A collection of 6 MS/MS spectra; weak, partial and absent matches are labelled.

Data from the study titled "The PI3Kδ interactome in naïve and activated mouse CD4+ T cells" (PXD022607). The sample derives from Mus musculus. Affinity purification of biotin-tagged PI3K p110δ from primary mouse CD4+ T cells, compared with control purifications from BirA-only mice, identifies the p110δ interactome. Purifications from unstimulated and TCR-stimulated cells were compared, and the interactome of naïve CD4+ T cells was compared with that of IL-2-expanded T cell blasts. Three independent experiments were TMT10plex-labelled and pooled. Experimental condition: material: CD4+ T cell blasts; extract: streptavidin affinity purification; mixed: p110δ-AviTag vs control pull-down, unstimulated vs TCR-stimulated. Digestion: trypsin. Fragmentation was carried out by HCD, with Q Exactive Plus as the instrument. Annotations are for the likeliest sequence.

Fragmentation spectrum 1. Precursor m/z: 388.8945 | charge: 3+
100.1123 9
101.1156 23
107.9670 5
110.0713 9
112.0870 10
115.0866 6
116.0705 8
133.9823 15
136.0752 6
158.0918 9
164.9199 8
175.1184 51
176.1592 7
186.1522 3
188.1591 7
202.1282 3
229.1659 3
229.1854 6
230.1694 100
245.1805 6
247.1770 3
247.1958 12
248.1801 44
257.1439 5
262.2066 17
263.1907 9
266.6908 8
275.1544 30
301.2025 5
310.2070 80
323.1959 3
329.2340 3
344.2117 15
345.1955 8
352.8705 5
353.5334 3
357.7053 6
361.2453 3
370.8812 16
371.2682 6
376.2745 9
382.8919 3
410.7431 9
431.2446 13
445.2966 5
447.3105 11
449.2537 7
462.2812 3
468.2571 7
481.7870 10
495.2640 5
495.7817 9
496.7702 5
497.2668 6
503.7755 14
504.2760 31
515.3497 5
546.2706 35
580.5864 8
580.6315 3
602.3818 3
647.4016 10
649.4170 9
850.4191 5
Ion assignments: no ion series assigned
Proposed peptide: no peptide assigned

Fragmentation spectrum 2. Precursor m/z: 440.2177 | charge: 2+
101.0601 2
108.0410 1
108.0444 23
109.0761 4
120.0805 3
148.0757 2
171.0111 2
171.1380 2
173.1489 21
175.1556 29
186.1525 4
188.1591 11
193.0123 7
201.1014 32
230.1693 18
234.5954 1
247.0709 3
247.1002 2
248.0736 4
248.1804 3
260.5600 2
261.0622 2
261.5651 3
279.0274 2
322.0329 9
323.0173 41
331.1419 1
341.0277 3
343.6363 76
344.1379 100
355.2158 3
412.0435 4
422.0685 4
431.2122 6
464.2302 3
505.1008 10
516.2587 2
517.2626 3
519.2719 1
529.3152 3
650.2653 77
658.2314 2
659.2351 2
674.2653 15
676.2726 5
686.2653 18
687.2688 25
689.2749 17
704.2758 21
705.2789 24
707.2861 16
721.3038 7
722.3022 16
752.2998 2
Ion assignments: no ion series assigned
Proposed peptide: unidentified

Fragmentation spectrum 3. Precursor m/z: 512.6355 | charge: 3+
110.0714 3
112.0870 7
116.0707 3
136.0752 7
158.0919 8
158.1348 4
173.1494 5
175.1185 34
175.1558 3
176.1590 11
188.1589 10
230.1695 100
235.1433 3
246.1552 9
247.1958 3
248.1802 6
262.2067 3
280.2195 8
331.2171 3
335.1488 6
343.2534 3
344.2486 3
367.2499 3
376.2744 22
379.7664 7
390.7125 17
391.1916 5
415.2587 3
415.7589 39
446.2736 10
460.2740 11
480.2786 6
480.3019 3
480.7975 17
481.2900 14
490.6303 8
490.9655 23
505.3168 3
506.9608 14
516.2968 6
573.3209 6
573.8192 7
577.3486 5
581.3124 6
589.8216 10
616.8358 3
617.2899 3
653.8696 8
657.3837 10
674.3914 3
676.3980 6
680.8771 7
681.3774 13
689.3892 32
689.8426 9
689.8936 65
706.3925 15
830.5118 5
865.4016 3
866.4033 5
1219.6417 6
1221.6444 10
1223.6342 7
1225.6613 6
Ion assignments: no ion series assigned
Proposed peptide: not identified

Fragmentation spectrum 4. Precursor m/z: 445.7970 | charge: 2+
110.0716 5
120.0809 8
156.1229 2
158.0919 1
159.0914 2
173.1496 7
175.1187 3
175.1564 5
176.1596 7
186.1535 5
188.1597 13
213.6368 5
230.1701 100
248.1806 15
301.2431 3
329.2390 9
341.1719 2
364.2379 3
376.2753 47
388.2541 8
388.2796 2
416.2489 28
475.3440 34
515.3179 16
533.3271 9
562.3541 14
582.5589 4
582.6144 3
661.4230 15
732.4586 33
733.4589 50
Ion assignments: no ion series assigned
Proposed peptide: unidentified

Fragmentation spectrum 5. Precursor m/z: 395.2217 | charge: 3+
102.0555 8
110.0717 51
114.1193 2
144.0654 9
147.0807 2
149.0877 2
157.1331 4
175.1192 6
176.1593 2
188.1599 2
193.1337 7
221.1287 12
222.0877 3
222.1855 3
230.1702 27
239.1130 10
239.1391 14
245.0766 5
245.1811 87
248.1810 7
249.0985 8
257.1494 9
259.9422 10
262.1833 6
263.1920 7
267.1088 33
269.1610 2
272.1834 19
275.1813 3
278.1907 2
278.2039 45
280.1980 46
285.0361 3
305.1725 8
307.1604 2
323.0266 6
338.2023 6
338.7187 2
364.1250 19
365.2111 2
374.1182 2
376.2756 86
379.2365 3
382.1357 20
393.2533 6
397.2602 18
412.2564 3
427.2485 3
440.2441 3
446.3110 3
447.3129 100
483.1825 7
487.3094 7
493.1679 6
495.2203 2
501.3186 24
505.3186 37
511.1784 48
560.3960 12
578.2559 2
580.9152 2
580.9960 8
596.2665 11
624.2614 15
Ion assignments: y1 at 376.28 | y2 at 447.31 | y3 at 560.40 | b4 at 624.26 | a4 at 596.27 | intact tag at 230.17
Proposed peptide: [Acetyl]-MFRM[Oxidation]LAK[TMT6plex] (prob. 25%); [Acetyl]-M[Oxidation]FRMLAK[TMT6plex] (prob. 20%); anything else (prob. 55%)
These differ only in where the modification sits.

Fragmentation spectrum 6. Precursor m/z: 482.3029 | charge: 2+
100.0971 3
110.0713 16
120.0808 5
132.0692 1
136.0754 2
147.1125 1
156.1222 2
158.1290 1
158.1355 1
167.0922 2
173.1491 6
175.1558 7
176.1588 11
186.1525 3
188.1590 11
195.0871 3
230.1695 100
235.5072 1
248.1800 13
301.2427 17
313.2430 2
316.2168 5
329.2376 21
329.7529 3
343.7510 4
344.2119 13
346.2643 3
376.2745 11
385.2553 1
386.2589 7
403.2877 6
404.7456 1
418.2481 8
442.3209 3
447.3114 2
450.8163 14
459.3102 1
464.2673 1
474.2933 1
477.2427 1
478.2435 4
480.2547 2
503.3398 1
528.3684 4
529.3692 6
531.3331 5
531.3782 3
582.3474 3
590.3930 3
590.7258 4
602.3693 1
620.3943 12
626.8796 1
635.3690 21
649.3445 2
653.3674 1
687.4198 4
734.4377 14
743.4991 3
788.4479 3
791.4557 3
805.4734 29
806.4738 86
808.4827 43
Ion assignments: no ion series assigned
Proposed peptide: unknown